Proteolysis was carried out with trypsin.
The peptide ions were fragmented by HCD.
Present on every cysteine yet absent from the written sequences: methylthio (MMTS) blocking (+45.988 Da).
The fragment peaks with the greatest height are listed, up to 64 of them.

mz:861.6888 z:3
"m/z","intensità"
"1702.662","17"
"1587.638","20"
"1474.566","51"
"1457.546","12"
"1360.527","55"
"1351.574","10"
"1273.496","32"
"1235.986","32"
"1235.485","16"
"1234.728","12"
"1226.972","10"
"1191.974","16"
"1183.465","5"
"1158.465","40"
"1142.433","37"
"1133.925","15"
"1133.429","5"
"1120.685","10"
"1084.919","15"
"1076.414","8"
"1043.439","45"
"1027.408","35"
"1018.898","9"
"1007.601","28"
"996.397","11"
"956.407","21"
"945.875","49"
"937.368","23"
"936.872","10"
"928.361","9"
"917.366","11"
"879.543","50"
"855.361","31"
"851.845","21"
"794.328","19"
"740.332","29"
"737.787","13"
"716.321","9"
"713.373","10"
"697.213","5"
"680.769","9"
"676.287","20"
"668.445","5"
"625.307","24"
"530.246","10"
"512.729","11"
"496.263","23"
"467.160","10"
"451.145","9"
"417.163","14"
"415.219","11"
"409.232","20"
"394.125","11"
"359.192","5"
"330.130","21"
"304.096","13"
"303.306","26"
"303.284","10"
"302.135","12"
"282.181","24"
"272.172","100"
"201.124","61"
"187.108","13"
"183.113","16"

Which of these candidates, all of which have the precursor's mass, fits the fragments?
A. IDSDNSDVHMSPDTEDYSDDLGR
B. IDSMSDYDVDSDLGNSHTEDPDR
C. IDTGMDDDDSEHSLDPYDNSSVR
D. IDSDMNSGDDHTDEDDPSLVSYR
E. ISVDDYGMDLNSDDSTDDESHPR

Answer: E
Per candidate, the matched b and y ions number 1 for A, 2 for B, 1 for C, 1 for D and 27 for E.

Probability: 0.99
What each peak is: 272.172 [y2], 201.124 [b2], 1360.527 [y12], 1474.566 [y13], 945.875 [y17(2+)], 1043.439 [y9], 1158.465 [y10], 1142.433 [y20(2+)], 1027.408 [y18(2+)], 1235.986 [y22(2+) M+1], 1273.496 [y11], 855.361 [y7], 740.332 [y6], 625.307 [y5], 282.181 [b3-H2O], 937.368 [y17-NH3(2+)], 496.263 [y4], 851.845 [y15(2+)], 330.130 [int(VDD)], 956.407 [y8], 409.232 [y3], 794.328 [y14(2+)], 1235.485 [y22(2+)], 183.113 [b2-H2O], 1191.974 [y21(2+)], 1133.925 [y20-NH3(2+)], 1084.919 [y19(2+)], 417.163 [int(SVDD)], 737.787 [y13(2+)], 187.108 [int(SV)], 304.096 [int(GMD)], 302.135 [int(SVD)], 1457.546 [y13-NH3], 394.125 [int(DDY)], 996.397 [b9], 917.366 [y16(2+)], 415.219 [b4], 530.246 [b5], 936.872 [y17-H2O(2+)], 1226.972 [y22-NH3(2+)], 467.160 [int(DYGM)], 1018.898 [y18-NH3(2+)], 451.145 [int(DDYG)], 680.769 [y12(2+)], 1076.414 [y19-NH3(2+)], 1183.465 [y21-NH3(2+)], 1133.429 [y20-H2O(2+)]